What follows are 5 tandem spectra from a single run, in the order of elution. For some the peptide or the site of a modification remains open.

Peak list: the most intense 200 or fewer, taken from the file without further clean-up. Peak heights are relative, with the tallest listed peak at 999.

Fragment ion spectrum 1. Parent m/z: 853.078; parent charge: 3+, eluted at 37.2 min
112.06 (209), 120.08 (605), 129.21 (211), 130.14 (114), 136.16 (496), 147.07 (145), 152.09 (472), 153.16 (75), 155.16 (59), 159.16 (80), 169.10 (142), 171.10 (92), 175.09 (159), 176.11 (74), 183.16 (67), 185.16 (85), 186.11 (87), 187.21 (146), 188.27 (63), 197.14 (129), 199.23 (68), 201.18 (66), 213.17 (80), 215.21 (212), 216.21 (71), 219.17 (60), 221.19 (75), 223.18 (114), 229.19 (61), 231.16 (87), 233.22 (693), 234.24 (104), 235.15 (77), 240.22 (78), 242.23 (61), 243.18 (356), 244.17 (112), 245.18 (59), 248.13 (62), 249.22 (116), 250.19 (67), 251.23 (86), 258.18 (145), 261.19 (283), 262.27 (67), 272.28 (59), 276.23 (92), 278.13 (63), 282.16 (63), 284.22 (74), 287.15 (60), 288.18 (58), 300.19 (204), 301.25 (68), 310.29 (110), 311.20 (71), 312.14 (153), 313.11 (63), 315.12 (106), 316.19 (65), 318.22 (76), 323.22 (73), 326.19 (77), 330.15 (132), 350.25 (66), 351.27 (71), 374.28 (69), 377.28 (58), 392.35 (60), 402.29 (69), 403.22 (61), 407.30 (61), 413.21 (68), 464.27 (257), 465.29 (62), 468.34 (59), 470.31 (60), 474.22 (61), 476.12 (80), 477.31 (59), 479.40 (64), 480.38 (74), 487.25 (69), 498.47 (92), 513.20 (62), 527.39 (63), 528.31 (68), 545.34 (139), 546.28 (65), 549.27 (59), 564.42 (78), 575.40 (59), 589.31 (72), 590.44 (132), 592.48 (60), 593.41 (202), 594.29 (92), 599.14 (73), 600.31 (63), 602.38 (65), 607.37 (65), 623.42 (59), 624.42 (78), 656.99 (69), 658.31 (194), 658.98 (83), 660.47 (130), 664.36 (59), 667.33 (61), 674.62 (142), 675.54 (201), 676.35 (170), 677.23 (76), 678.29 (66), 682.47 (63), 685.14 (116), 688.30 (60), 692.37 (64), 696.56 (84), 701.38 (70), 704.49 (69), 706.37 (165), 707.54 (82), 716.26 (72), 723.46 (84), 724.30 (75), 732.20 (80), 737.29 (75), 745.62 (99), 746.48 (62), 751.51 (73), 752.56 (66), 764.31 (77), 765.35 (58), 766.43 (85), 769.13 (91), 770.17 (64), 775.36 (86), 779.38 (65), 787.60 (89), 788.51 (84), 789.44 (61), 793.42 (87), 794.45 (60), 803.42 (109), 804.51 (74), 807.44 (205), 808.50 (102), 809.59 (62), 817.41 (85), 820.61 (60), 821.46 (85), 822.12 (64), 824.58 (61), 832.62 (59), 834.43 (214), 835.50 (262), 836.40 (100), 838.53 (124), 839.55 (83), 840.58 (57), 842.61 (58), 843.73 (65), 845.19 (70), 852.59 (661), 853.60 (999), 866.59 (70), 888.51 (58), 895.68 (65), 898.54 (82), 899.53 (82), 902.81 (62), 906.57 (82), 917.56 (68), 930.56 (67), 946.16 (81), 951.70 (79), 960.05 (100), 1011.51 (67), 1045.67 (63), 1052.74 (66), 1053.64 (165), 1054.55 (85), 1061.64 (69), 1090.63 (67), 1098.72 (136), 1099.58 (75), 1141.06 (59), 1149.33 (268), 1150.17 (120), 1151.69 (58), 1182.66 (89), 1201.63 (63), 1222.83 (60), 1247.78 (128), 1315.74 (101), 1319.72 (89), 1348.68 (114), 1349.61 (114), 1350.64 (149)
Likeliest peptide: LFTGGYNYHGKHEFVTLEGMEK (almost certain)
PTMs: none | Molecular formula: C117H169N29O34S | Bonds covered: 14 of 21 | Peptide ends: one end was not made by the enzyme
Annotated peaks: 233.22 a2; 120.08 imm F; 136.16 imm Y; 243.18 b2-H2O; 261.19 b2; 1149.33 y20 2+; 464.27 y4; 129.21 y1-H2O; 807.44 y7; 1053.64 y9 or b9; 706.37 y6; 147.07 y1; 1098.72 y19 2+; 660.47 y11 2+; 808.50 y7 isotope; 960.05 y16 2+; 276.23 y2; 1319.72 y11; 1182.66 y10; 821.46 y14 2+; 906.57 y8; 707.54 y6 isotope; 465.29 y4 isotope; 407.30 y3; 1222.83 y21 2+

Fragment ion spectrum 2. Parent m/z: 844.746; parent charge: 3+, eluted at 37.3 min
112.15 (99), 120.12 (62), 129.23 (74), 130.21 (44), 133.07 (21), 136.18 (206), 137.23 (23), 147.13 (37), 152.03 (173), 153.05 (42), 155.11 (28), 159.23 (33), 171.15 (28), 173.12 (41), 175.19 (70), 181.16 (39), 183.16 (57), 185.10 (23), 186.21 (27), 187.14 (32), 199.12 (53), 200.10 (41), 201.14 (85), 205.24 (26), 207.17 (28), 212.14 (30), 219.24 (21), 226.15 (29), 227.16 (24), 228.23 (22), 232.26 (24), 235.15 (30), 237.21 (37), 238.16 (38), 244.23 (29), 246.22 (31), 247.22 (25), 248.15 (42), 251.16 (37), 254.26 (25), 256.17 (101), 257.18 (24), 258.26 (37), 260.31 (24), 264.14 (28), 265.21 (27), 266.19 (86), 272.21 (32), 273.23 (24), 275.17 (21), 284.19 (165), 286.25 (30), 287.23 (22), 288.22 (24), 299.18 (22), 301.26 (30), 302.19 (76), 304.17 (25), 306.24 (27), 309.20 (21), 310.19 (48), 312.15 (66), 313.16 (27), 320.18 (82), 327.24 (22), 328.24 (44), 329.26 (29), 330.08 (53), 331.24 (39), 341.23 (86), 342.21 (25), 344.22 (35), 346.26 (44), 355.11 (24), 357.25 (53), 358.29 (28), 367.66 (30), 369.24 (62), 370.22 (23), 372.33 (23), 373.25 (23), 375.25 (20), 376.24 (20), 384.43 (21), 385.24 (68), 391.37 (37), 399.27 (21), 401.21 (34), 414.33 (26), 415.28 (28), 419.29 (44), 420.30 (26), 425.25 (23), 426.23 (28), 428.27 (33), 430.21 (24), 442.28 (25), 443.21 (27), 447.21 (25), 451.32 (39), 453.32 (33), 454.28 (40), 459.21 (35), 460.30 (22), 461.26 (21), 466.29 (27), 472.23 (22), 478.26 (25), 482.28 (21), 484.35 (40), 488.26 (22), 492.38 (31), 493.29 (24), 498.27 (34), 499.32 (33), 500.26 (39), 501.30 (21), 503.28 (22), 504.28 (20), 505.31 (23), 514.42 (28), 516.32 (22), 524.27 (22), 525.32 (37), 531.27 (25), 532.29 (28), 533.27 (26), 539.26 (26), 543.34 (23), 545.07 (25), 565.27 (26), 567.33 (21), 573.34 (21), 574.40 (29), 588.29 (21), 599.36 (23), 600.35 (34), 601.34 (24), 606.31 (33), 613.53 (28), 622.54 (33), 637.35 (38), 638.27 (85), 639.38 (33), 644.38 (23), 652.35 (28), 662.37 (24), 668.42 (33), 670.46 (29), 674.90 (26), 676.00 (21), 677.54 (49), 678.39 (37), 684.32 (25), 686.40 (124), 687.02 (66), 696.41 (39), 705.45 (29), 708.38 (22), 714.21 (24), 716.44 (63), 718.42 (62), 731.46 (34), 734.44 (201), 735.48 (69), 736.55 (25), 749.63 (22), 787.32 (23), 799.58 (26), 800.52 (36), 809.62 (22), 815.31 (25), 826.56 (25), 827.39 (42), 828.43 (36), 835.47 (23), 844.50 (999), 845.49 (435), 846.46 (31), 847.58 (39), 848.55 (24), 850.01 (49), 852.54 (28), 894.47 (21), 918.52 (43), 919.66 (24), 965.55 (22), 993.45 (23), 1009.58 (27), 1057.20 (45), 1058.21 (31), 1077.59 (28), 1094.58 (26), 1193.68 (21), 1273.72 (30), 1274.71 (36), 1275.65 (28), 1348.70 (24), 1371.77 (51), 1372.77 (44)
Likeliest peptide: EATYPTGLPTEPPC[Carbamidomethyl]VAIPHTDHK with an M+1 precursor (almost certain)
PTMs: carbamidomethylation on C14 | Molecular formula: C112H171N29O36S | Bonds covered: 13 of 22
Annotated peaks: 136.18 imm Y; 734.44 y6; 284.19 y2; 686.40 y12 2+; 266.19 y2-H2O; 638.27 y11 2+; 201.14 b2; 302.19 b3; 129.23 y1-H2O; 735.48 y6 isotope; 1371.77 y12; 850.01 y15 2+; 1372.77 y12 isotope; 918.52 y8; 847.58 y7; 500.26 y4; 637.35 y5; 147.13 y1; 1274.71 y11; 1275.65 y11 isotope; 919.66 y8 isotope; 848.55 y7 isotope; 399.27 y3

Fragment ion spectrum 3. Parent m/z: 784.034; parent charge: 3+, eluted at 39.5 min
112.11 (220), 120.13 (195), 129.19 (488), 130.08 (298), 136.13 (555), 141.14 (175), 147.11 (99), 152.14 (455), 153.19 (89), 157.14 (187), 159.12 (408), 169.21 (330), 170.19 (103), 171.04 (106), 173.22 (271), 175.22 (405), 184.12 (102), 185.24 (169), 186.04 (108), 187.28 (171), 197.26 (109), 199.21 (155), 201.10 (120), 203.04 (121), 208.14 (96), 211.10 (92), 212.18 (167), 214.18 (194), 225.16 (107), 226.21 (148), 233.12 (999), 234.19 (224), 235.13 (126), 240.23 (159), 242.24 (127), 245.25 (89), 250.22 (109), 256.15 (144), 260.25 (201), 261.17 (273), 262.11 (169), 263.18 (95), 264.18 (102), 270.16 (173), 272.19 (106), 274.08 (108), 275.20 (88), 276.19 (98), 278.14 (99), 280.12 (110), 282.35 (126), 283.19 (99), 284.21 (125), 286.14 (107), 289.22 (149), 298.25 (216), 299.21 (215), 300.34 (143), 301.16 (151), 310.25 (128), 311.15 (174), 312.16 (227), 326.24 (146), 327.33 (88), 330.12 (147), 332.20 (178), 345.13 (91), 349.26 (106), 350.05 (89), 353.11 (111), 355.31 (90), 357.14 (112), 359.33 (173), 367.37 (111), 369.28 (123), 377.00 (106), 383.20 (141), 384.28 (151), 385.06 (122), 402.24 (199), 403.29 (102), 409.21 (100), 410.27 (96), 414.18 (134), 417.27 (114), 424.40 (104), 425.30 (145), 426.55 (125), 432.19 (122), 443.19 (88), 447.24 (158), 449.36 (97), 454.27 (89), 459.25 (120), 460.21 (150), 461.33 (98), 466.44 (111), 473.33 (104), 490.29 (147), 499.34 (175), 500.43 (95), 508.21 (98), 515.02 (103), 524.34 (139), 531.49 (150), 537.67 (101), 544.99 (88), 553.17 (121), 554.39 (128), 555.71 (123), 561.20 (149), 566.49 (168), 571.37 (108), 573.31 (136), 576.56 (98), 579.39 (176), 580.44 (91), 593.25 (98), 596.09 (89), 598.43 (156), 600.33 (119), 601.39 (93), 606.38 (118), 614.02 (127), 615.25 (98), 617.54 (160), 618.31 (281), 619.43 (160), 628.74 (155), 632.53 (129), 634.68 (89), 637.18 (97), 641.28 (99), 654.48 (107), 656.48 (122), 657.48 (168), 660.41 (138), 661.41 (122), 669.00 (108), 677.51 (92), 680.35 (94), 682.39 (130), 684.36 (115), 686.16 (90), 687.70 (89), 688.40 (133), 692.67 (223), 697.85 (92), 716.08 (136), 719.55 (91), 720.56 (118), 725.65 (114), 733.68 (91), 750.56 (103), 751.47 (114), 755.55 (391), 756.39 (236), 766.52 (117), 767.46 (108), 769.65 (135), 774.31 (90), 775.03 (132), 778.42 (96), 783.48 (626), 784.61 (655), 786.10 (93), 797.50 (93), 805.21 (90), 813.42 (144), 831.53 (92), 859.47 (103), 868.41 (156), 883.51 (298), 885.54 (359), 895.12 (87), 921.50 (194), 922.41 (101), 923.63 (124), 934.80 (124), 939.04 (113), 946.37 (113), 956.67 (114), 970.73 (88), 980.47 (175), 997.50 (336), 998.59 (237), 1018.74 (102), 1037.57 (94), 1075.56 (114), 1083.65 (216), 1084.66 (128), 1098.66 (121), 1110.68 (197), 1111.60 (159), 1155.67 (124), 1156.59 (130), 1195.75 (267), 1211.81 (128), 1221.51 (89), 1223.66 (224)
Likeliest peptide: M[Oxidation]IWNYAGNC[Carbamidomethyl]LINQHSEINR with an M+1 precursor (almost certain)
PTMs: oxidation on M1 and carbamidomethylation on C9 | Molecular formula: C100H153N31O31S2 | Bonds covered: 13 of 18
Annotated peaks: 233.12 a2; 136.13 imm Y; 159.12 imm W; 175.22 y1; 755.55 y6; 997.50 y8; 883.51 y7; 618.31 y5; 261.17 b2; 998.59 y8 isotope; 756.39 y6 isotope; 1223.66 y10; 402.24 y3; 1110.68 y9; 120.13 a1; 1111.60 y9 isotope; 447.24 b3; 561.20 b4; 289.22 y2; 813.42 y14 2+; 895.12 y15 2+

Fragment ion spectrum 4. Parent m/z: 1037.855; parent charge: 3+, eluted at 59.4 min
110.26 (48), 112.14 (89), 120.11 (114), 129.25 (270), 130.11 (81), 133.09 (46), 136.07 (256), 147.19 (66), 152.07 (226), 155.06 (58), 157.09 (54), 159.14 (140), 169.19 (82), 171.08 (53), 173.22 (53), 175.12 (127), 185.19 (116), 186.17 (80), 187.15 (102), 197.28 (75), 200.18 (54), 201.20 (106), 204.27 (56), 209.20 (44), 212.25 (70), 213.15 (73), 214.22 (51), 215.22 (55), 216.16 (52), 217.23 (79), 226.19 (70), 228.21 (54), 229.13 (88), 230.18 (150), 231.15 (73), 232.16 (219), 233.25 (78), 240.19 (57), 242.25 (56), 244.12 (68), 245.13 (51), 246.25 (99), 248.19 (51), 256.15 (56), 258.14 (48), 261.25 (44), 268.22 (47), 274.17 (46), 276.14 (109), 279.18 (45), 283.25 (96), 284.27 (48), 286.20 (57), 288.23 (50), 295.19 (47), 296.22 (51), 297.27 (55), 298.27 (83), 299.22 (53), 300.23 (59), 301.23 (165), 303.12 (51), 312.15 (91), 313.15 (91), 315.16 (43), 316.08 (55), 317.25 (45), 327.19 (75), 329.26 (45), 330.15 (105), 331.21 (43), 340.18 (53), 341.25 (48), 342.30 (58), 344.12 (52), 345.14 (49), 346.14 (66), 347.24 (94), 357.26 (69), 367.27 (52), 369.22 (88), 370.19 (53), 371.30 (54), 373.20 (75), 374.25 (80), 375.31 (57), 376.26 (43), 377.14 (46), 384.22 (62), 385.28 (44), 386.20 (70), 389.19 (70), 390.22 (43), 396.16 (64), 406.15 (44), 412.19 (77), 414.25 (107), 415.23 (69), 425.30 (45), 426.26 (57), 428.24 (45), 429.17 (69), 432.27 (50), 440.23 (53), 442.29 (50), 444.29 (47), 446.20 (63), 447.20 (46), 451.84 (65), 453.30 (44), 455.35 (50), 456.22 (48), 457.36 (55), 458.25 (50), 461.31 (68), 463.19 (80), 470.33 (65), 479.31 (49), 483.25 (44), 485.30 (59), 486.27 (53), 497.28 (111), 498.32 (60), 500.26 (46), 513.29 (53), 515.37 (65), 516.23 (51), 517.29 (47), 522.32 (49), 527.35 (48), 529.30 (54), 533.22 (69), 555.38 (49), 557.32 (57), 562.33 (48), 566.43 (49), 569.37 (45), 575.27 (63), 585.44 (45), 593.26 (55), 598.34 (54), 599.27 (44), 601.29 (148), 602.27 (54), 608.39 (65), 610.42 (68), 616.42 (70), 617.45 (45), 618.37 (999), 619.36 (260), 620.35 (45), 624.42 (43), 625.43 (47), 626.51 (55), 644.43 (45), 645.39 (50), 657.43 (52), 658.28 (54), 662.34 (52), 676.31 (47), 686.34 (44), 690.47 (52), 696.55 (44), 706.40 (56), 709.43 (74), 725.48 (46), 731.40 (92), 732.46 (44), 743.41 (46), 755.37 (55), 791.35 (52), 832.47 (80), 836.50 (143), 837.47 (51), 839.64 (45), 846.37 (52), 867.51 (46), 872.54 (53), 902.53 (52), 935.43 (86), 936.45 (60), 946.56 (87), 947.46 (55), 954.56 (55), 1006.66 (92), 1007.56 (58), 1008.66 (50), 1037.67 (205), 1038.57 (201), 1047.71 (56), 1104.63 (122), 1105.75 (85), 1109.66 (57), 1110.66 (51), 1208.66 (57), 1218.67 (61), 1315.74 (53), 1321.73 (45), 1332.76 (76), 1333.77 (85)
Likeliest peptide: TGAALTLDGATFSEQTTLNNGTNTIPFQAR with an M+1 precursor (highly likely)
PTMs: none | Molecular formula: C133H212N38O48 | Bonds covered: 17 of 29
Annotated peaks: 618.37 y5; 619.36 y5 isotope; 301.23 b4; 230.18 b3; 159.14 b2; 175.12 y1; 1104.63 y10; 120.11 imm F; 497.28 b6-H2O; 414.25 b5; 246.25 y2; 283.25 b4-H2O; 731.40 y6; 229.13 y2-NH3; 946.56 y8; 1105.75 y10 isotope; 374.25 y3; 832.47 y7; 1332.76 y12; 515.37 b6; 1218.67 y11; 1047.71 y9; 947.46 y8 isotope; 743.41 b8

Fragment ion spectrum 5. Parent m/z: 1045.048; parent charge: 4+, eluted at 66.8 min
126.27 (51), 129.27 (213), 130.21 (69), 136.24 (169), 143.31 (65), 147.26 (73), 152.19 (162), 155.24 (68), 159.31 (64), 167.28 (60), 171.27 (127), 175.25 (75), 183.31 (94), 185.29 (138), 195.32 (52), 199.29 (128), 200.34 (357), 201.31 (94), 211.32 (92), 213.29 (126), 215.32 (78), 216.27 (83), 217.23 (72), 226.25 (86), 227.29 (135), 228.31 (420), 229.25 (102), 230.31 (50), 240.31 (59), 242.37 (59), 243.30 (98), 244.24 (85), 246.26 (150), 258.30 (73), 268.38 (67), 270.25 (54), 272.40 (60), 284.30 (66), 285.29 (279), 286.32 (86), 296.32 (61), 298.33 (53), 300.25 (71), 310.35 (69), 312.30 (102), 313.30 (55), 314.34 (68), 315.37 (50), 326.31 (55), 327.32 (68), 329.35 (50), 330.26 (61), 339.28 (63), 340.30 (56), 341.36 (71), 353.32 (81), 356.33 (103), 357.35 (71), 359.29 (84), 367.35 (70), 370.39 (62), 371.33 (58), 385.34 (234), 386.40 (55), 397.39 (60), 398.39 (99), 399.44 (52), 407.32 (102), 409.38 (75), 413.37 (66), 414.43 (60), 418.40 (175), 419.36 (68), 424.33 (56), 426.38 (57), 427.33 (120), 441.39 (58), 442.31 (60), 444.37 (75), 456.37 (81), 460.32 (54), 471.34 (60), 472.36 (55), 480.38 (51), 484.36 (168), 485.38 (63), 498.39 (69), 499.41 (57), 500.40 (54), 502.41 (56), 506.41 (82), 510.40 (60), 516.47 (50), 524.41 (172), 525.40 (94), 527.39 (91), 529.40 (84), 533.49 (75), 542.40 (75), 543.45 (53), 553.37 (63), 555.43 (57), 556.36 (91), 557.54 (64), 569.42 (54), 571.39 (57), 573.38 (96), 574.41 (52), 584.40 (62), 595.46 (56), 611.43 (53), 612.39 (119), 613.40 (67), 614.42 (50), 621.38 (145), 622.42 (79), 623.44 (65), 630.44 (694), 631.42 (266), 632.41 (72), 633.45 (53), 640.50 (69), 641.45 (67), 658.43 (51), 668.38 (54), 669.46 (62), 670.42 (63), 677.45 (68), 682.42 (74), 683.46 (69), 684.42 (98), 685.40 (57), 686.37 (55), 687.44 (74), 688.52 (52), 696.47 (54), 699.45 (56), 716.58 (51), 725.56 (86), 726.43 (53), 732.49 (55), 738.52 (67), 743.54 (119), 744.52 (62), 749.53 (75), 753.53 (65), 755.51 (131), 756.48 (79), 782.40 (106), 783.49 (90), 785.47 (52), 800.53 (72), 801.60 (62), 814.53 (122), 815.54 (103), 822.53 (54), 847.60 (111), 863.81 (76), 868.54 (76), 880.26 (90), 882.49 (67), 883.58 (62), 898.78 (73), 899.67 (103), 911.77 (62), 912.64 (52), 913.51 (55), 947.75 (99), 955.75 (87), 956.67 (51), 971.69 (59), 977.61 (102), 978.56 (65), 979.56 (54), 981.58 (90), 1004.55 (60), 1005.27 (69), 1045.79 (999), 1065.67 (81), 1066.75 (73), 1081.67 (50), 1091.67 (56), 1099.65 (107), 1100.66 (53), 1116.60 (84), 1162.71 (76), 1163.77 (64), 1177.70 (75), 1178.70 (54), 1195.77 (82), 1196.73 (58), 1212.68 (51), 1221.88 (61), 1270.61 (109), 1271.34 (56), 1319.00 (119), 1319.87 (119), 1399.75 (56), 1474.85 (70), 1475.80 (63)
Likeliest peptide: NLGIELTDDQLNITPPPDVN[Deamidated]GLKKDPSLSLYAIPDGDVK with an M+1 precursor (more likely than not); alternatively NLGIELTDDQLN[Deamidated]ITPPPDVNGLKKDPSLSLYAIPDGDVK with an M+1 precursor (less likely); alternatively NLGIELTDDQLNITPPPDVNGLKKDPSLSLYAIPDGDVK with an M+2 precursor (less likely)
Annotated peaks (top candidate): 630.44 y6; 228.31 b2 or y2-H2O; 200.34 a2; 285.29 b3; 631.42 y6 isotope; 129.27 y1-H2O; 418.40 y4; 136.24 imm Y; 246.26 y2; 814.53 y8; 1319.00 y25 2+; 743.54 y7; 612.39 y6-H2O; 1099.65 b10; 977.61 y9; 398.39 b4; 527.39 b5; 1177.70 y11; 147.26 y1; 1474.85 y14; 640.50 b6; 419.36 y4 isotope; 978.56 y9 isotope; 1475.80 y14 isotope; 744.52 y7 isotope; 510.40 b5-NH3; 1178.70 y11 isotope; 1212.68 b11

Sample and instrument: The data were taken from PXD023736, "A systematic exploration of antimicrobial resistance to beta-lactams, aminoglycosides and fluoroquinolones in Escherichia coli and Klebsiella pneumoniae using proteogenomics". Sample from Escherichia coli. Clinical Escherichia coli and Klebsiella pneumoniae isolates were profiled by whole genome sequencing, broth microdilution susceptibility testing and shotgun proteomics to see which antimicrobial resistance proteins can be detected by LC-MS/MS and explain resistance to beta-lactams, aminoglycosides and fluoroquinolones. Protein abundances, including porins, were compared between resistant and susceptible isolates. Experimental condition: material: cell pellet; medium: Mueller-Hinton II broth; time: overnight culture. The proteins underwent trypsin digestion. Acquired on Orbitrap Fusion Lumos with HCD. Fragment masses are of low resolution, good to about 0.5 m/z.